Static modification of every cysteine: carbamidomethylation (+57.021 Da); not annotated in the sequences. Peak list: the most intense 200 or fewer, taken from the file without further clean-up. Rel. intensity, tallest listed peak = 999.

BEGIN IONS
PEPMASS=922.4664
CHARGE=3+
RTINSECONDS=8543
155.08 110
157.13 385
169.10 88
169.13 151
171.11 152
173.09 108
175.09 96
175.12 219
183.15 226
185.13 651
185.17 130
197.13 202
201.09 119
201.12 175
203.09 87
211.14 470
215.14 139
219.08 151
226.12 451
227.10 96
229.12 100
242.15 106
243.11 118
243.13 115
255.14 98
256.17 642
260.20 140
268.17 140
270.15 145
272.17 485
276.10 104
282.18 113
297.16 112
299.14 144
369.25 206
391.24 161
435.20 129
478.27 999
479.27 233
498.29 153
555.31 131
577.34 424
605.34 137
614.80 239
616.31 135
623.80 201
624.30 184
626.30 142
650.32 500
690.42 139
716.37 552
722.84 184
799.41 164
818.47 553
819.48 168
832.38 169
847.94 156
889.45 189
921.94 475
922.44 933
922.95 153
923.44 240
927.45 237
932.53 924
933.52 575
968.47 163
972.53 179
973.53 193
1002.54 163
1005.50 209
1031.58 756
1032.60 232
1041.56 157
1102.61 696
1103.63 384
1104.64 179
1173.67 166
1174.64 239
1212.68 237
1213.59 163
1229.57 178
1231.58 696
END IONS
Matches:
#1 IAALEGGEDAFATASGMAAVNGALVSMLK (confidence 99%)
PTMs: none
Precursor mass error: -0.1 ppm
Backbone bonds with an ion: 16 of 28
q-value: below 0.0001
Species: Ruegeria pomeroyi
Measured neutral mass: 2764.377 Da
Order not shown by the fragments: I1-A2, G7-A10, F11-M17, G22-A23, L28-K29
Peak identities: int. AT-H2O 155.08, a2 157.13, int. AV 171.11, int. AT 173.09, int. MA-CO 175.09, b2 185.13, int. MA 203.09, int. LE-CO 215.14, int. SM 219.08, int. AAV 242.15, int. NGA 243.11, int. LE 243.13, b3 256.17, y2 260.20, int. SGM 276.10, b4 369.25, y3 391.24, y4 478.27, y4 M+1 479.27, b5 498.29, b6 555.31, y5 577.34, y6 690.42, y15-NH3++ 716.37, y8 818.47, y8 M+1 819.48, b10 927.45, y9 932.53, y9 M+1 933.52, y10 1031.58, y11 1102.61, y12 1173.67

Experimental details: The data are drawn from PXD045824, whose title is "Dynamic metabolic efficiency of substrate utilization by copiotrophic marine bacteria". Species listed for the study: Alteromonas macleodii and Ruegeria pomeroyi DSS-3. Proteolysis was carried out with trypsin. Measurements were performed with Orbitrap Fusion as the instrument.